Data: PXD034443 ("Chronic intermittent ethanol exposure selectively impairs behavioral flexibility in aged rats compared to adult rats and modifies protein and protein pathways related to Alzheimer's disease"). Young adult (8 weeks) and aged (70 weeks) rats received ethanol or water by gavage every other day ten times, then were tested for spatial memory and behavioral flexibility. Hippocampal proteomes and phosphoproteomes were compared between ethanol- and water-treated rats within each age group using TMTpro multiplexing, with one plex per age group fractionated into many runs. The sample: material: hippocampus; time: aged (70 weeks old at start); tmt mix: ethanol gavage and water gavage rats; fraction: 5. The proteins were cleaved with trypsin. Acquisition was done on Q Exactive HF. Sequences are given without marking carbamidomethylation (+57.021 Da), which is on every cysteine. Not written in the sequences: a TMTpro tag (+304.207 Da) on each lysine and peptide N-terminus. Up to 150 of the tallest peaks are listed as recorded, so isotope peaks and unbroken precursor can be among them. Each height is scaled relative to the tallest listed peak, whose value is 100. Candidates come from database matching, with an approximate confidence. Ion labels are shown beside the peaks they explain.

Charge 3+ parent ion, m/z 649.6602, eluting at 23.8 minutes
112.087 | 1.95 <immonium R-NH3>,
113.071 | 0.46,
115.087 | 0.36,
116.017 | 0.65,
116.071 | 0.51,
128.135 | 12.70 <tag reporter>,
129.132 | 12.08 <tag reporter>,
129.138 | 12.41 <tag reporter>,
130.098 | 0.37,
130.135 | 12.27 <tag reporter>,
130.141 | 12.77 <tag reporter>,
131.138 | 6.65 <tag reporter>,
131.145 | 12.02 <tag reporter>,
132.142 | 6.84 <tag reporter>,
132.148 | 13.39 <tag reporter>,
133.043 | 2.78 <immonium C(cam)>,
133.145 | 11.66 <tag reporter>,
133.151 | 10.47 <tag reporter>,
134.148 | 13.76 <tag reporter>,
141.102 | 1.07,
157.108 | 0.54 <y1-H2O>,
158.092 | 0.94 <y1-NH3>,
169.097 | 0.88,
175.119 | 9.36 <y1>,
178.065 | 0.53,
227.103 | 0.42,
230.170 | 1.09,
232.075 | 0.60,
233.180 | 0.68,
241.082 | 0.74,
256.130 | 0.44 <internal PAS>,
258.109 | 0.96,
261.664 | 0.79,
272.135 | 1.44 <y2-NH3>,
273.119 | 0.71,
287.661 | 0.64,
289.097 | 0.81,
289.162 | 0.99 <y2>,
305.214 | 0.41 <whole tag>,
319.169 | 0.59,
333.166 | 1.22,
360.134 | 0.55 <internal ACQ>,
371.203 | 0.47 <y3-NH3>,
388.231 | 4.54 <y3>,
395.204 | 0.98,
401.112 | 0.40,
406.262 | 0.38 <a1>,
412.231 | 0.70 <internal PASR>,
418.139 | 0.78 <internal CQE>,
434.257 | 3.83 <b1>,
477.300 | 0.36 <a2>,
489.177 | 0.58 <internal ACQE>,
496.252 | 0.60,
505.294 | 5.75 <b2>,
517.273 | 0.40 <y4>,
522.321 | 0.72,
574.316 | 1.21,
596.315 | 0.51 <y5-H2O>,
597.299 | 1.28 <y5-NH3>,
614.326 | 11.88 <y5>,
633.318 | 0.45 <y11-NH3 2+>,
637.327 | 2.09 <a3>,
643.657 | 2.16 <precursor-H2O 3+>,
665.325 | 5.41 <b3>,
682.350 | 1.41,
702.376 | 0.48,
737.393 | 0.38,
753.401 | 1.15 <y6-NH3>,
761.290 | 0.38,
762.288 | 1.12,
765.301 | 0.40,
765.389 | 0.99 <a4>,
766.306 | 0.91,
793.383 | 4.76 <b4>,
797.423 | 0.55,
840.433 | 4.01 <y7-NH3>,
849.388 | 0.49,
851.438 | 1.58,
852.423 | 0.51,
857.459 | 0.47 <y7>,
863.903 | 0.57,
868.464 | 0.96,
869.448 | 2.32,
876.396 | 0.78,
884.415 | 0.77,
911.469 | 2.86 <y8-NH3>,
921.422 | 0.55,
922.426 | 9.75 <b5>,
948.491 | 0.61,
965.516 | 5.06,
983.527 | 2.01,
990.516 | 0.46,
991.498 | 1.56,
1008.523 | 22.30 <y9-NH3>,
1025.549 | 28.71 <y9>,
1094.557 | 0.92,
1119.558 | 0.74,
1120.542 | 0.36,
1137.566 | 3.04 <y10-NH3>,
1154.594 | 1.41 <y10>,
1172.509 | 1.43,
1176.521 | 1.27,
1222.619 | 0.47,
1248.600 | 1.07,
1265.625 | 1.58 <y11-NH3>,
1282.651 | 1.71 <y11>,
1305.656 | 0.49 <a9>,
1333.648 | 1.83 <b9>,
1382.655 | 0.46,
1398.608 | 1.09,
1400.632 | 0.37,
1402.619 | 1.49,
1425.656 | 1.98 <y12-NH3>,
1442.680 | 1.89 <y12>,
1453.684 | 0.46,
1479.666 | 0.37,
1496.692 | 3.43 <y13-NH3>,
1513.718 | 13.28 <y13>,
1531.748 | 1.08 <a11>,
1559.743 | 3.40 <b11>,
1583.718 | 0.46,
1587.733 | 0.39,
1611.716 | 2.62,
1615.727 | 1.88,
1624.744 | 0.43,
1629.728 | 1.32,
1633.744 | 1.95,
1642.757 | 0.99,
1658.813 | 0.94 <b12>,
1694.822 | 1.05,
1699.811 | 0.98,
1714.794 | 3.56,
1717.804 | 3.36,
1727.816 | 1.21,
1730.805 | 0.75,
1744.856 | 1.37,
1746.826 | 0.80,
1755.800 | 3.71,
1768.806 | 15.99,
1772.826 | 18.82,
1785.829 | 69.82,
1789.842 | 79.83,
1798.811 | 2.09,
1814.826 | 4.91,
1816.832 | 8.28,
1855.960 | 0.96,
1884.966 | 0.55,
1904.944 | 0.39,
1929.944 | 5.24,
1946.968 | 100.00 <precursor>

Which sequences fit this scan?
- EACQEPASRPEVNR (99%)

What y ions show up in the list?
y1, y2, y3, y4, y5, y7, y9, y10, y11, y12 and y13.

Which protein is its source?
Proline-rich transmembrane protein 2 (Prrt2, D3ZFB6), residues 103 to 116.